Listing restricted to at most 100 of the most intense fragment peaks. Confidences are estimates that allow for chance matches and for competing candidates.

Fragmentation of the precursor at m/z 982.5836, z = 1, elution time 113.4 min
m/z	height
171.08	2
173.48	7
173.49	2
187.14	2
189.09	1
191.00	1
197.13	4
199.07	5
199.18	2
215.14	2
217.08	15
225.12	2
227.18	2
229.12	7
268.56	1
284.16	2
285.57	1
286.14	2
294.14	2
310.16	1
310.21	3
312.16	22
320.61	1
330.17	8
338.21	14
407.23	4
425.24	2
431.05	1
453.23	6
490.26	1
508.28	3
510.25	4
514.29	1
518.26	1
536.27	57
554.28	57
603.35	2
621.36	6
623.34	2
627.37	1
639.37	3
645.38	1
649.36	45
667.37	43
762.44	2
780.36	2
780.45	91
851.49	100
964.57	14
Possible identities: {"(-17.03)-QLLDTLLAI": 0.99}
Modified residues: cyclisation to pyroglutamate on the N-terminus | Calculated monoisotopic mass: 981.5746 Da | Bond coverage: 7 of 8 | Species: Homo sapiens | Precursor neutral mass: 981.576 Da
Peak identities:
mz,ion
851.49,b8
780.45,b7
554.28,b5
536.27,b5-H2O
649.36,b6-H2O
667.37,b6
312.16,int. LDT-H2O
217.08,int. DT
964.57,p-H2O
338.21,b3
330.17,int. LDT
229.12,int. LD
453.23,b4
199.07,int. DT-H2O
197.13,a2
310.21,a3
639.37,a6
425.24,a4
187.14,int. TL-CO
225.12,b2
199.18,int. LL-CO
215.14,int. TL
227.18,int. LL
762.44,b7-H2O
189.09,int. DT-CO
645.38,y6
627.37,y6-H2O

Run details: Sample origin: Homo sapiens. Experimental condition: run type: fraction series; strain: SK-N-MC expressing HLA-A*02:01; material: cells; health: Ewing sarcoma; treatment: interferon gamma; dose: 100 IU/mL; time: 24 h; extract: HLA class I peptides (bb7.2 immunoprecipitation); fraction: 5. No digest: the peptides were measured without adding a protease. Mass spectrometer Orbitrap Fusion, fragmentation HCD.